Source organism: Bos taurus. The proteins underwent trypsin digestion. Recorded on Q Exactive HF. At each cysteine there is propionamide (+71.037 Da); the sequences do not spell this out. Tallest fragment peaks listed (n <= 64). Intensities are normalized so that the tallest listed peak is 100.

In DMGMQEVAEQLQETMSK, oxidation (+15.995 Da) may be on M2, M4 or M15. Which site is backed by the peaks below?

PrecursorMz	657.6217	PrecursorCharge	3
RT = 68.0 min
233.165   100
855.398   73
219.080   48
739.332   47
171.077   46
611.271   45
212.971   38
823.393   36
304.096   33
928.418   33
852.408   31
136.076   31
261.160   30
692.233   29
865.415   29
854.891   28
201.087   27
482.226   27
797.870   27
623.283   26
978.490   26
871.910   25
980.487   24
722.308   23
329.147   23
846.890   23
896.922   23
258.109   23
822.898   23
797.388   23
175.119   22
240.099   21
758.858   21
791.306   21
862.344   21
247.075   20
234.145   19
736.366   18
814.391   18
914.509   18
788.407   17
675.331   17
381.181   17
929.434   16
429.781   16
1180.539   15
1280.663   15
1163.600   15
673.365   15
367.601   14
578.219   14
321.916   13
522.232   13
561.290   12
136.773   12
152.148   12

y5 at 611.271, y6 at 739.332 and y7 at 852.408 can be explained by M15 but not by M4. Placement on M15 fits b3 at 304.096, y5 at 611.271 and y6 at 739.332; placement on M2 does not. M15 carries the modification: DMGMQEVAEQLQETM[Oxidation]SK.

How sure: 99%
Peak labels: 219.080 (a2); 234.145 (y2); 247.075 (b2); 304.096 (b3); 329.147 (int(AEQ)); 381.181 (y3); 482.226 (y4); 611.271 (y5); 675.331 (y6-CH4SO); 692.233 (b6); 722.308 (y6-NH3); 739.332 (y6); 791.306 (b7); 852.408 (y7); 862.344 (b8); 928.418 (y16^2+); 980.487 (y8); 1180.539 (y10)